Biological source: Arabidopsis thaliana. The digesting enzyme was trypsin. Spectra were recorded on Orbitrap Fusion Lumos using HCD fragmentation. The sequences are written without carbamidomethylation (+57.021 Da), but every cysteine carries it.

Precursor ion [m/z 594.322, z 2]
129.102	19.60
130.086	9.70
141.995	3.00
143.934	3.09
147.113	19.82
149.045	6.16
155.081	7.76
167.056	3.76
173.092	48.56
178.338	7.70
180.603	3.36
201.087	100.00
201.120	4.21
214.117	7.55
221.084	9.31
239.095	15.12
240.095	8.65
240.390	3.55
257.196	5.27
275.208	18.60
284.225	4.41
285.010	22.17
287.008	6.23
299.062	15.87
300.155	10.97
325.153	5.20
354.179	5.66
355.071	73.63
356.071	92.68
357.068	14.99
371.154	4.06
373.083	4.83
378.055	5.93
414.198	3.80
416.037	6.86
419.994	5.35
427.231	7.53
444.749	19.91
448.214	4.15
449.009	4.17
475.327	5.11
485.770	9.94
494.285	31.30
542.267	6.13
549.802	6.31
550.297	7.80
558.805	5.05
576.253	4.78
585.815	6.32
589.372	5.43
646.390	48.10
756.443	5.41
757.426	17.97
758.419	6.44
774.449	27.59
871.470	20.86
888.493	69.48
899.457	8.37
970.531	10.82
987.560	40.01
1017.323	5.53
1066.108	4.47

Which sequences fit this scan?
  AEVNQGNTVKK (99%)

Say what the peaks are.
* 147.113 = y1
* 275.208 = y2
* 475.327 = y4
* 589.372 = y5
* 646.390 = y6
* 774.449 = y7
* 888.493 = y8
* 444.749 = y8++
* 987.560 = y9
* 494.285 = y9++
* 558.805 = y10++
* 201.087 = b2
* 300.155 = b3
* 414.198 = b4
* 129.102 = y1-H2O
* 130.086 = y1-NH3
* 257.196 = y2-H2O
* 756.443 = y7-H2O
* 757.426 = y7-NH3
* 871.470 = y8-NH3
* 970.531 = y9-NH3
* 485.770 = y9-NH3++
* 549.802 = y10-H2O++
* 550.297 = y10-NH3++
* 173.092 = a2
* 585.815 = parent-NH3++
* 214.117 = int(VN)

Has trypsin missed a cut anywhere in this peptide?
It contains 1, located after K10.

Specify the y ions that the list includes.
y1, y2, y4, y5, y6, y7, y8, y9 and y10.

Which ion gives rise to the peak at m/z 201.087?
The ion observed at m/z 201.087 is b2. It represents the first 2 residues (AE), charge 1+.

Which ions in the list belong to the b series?
b2, b3 and b4.